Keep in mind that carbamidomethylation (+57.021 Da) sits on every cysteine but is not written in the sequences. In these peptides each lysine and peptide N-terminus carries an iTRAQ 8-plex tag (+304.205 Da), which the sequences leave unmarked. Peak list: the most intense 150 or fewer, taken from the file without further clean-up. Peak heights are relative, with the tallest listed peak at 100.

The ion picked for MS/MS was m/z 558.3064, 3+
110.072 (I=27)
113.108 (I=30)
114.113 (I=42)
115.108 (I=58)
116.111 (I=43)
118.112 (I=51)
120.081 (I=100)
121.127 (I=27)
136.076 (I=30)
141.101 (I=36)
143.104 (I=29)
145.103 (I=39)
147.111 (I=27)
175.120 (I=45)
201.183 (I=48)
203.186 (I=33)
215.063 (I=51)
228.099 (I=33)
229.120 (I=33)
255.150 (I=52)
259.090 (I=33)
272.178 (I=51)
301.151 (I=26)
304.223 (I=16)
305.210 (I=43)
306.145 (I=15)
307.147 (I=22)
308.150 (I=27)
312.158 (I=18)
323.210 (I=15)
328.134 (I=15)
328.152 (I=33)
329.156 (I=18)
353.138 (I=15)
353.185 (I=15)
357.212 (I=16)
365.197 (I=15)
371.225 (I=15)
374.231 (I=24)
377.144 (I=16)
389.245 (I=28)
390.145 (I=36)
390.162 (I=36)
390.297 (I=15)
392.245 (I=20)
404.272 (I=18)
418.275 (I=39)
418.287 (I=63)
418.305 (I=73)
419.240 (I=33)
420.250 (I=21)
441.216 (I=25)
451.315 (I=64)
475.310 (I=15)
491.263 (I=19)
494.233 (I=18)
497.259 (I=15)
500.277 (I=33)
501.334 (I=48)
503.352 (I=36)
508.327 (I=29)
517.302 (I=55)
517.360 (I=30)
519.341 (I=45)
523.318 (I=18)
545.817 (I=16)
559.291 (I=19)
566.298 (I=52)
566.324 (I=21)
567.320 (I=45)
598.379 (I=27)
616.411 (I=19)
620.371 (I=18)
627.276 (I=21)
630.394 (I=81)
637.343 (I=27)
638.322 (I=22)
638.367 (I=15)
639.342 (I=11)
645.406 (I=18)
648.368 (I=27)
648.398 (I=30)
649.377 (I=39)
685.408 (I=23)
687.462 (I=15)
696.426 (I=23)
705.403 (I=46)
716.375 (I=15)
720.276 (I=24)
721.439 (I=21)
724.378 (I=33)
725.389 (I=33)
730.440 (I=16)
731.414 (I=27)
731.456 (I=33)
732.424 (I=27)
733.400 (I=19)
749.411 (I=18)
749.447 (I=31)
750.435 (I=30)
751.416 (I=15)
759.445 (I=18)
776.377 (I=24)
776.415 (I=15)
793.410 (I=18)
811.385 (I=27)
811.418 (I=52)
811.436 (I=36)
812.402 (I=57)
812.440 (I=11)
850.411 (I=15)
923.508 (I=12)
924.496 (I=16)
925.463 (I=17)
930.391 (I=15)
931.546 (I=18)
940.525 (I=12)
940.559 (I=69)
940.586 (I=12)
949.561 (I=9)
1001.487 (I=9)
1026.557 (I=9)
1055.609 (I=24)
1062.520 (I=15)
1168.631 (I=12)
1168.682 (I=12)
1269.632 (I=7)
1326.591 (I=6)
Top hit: LTETISSAFFPR
Certainty: 0.99
Molecular formula: C70[13C]7H121N18[15N]O22
Monoisotopic mass: 1671.9139 Da
Error: -9.9 ppm
Matched intensity: 24%
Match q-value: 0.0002
Protein: acylaminoacyl-peptidase (Ahy_B02g060597, A0A445AJ02)
Measured neutral mass: 1671.897 Da
Stretches of unproven order: F10-P11
Fragment assignments: 418.31 -> b1; 115.11 -> reporter ion; 255.15 -> y2-NH3; 566.30 -> y4; 811.42 -> y7; 118.11 -> reporter ion; 501.33 -> b2-H2O; 175.12 -> y1; 519.34 -> b2; 116.11 -> reporter ion; 114.11 -> reporter ion; 724.38 -> y6; 419.24 -> y3; 749.45 -> b4; 648.40 -> b3; 113.11 -> reporter ion; 637.34 -> y5; 731.41 -> b4-H2O; 721.44 -> a4; 931.55 -> b6-H2O; 793.41 -> y7-H2O; 924.50 -> y8; 390.30 -> a1; 949.56 -> b6

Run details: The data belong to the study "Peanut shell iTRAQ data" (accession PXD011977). In terms of species, the sample is from Arachis hypogaea. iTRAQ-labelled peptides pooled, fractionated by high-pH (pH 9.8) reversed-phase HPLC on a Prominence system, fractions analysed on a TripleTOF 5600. Conditions of this sample: run type: fraction series; material: shell; extract: high-pH reversed-phase peptide fraction; itraq channels: mixed treatment conditions. Digest: trypsin. Spectra from TripleTOF 5600.